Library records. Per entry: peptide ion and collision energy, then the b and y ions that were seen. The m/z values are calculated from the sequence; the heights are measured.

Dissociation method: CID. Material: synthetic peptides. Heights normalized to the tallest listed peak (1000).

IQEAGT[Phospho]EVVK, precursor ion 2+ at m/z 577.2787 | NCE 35
picco 242.150: 760 b2
picco 246.181: 130 y2
picco 345.250: 60 y3
picco 356.667: 10 y6^2
picco 371.193: 350 b3
picco 392.186: 20 y7^2
picco 442.230: 150 b4
picco 474.292: 120 y4
picco 499.251: 60 b5
picco 520.737: 400 y9^2
picco 655.306: 50 y5
picco 712.328: 290 y6
picco 783.365: 580 y7
picco 809.308: 30 b7
picco 908.376: 90 b8
picco 912.407: 1000 y8
picco 1007.445: 80 b9
picco 1040.466: 20 y9

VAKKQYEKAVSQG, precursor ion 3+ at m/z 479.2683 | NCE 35
picco 171.113: 128 b2
picco 204.098: 43 y2
picco 278.184: 21 b5^2
picco 291.130: 64 y3
picco 299.208: 21 b3
picco 359.690: 21 y7^2
picco 424.237: 128 b7^2
picco 427.303: 319 b4
picco 441.222: 149 y8^2
picco 461.235: 234 y5
picco 488.285: 106 b8^2
picco 523.803: 128 b9^2
picco 555.361: 85 b5
picco 569.299: 255 y10^2
picco 573.338: 1000 b10^2
picco 589.330: 106 y6
picco 616.854: 681 b11^2
picco 633.346: 362 y11^2
picco 668.865: 255 y12^2
picco 680.883: 234 b12^2
picco 718.373: 64 y7
picco 847.467: 43 b7
picco 975.562: 43 b8

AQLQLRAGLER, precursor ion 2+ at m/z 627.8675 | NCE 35
picco 175.119: 10 y1
picco 200.103: 10 b2
picco 304.162: 40 y2
picco 313.187: 10 b3
picco 355.719: 30 b6^2
picco 391.238: 30 b7^2
picco 407.748: 10 y7^2
picco 417.246: 30 y3
picco 419.748: 40 b8^2
picco 441.246: 70 b4
picco 474.267: 130 y4
picco 476.290: 40 b9^2
picco 528.320: 70 y9^2
picco 545.304: 160 y5
picco 554.330: 60 b5
picco 592.349: 20 y10^2
picco 710.431: 240 b6
picco 781.468: 390 b7
picco 838.489: 380 b8
picco 951.573: 340 b9
picco 1080.616: 1000 b10

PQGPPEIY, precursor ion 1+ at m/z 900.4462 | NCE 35
picco 380.193: 20 b4
picco 477.246: 20 b5
picco 521.261: 50 y4
picco 606.288: 310 b6
picco 618.313: 660 y5
picco 675.335: 440 y6
picco 719.372: 1000 b7
picco 803.393: 30 y7

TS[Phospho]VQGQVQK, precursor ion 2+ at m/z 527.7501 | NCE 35
picco 269.053: 90 b2
picco 275.171: 140 y2
picco 344.193: 40 y6^2
picco 368.122: 50 b3
picco 374.240: 250 y3
picco 393.727: 60 y7^2
picco 496.180: 550 b4
picco 502.298: 90 y4
picco 553.202: 30 b5
picco 559.320: 1000 y5
picco 681.260: 40 b6
picco 687.378: 550 y6
picco 780.329: 40 b7
picco 786.447: 170 y7
picco 908.387: 110 b8
picco 953.445: 10 y8

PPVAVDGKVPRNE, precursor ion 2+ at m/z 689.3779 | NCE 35
picco 294.181: 82 b3
picco 365.218: 188 b4
picco 382.719: 12 b8^2
picco 400.225: 12 y7^2
picco 418.204: 24 y3
picco 457.738: 24 y8^2
picco 464.287: 153 b5
picco 480.779: 35 b10^2
picco 507.272: 35 y9^2
picco 515.257: 600 y4
picco 542.791: 153 y10^2
picco 558.830: 177 b11^2
picco 579.314: 612 b6
picco 592.325: 118 y11^2
picco 614.326: 259 y5
picco 615.851: 294 b12^2
picco 636.335: 35 b7
picco 640.852: 906 y12^2
picco 742.421: 82 y6
picco 764.430: 165 b8
picco 799.442: 1000 y7
picco 863.499: 212 b9
picco 914.469: 529 y8
picco 960.551: 24 b10
picco 1013.537: 235 y9
picco 1084.575: 247 y10
picco 1183.643: 106 y11
picco 1280.696: 59 y12

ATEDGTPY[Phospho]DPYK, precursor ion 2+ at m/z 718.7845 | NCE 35
picco 407.229: 70 y3
picco 417.162: 40 b4
picco 474.183: 20 b5
picco 522.256: 50 y4
picco 575.231: 240 b6
picco 632.742: 70 y10^2
picco 683.266: 30 y11^2
picco 765.286: 10 y5
picco 862.338: 1000 y6
picco 915.313: 20 b8
picco 963.386: 70 y7
picco 1020.407: 90 y8
picco 1030.340: 40 b9
picco 1135.434: 70 y9
picco 1290.456: 40 b11

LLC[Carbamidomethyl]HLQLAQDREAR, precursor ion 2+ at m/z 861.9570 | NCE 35
picco 246.156: 117 y2
picco 375.199: 455 y3
picco 387.206: 52 b3
picco 439.749: 39 b7^2
picco 479.757: 13 y8^2
picco 524.265: 169 b4
picco 531.300: 922 y4
picco 539.297: 39 b9^2
picco 600.328: 78 y10^2
picco 637.349: 325 b5
picco 646.327: 39 y5
picco 668.858: 286 y11^2
picco 674.861: 39 b11^2
picco 739.383: 91 b12^2
picco 748.873: 195 y12^2
picco 765.408: 403 b6
picco 774.385: 104 y6
picco 805.415: 104 y13^2
picco 845.422: 286 y7
picco 878.492: 286 b7
picco 949.529: 221 b8
picco 958.506: 52 y8
picco 1077.587: 117 b9
picco 1086.565: 52 y9
picco 1192.614: 1000 b10
picco 1199.649: 26 y10
picco 1348.715: 52 b11
picco 1477.758: 520 b12
picco 1548.795: 221 b13

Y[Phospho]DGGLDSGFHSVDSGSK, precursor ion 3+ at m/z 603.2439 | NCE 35
picco 340.167: 10 y7^2
picco 359.064: 110 b2
picco 378.198: 90 y4
picco 408.696: 50 y8^2
picco 416.085: 40 b3
picco 473.107: 60 b4
picco 482.230: 40 y9^2
picco 493.225: 50 y5
picco 510.741: 180 y10^2
picco 554.257: 400 y11^2
picco 565.203: 50 b10^2
picco 586.191: 180 b5
picco 592.294: 190 y6
picco 611.770: 600 y12^2
picco 658.253: 20 b12^2
picco 668.312: 510 y13^2
picco 679.326: 50 y7
picco 696.823: 160 y14^2
picco 701.218: 40 b6
picco 715.767: 30 b13^2
picco 725.334: 1000 y15^2
picco 782.847: 110 y16^2
picco 788.250: 80 b7
picco 816.385: 50 y8
picco 831.309: 40 b16^2
picco 845.271: 20 b8
picco 963.453: 20 y9
picco 992.340: 30 b9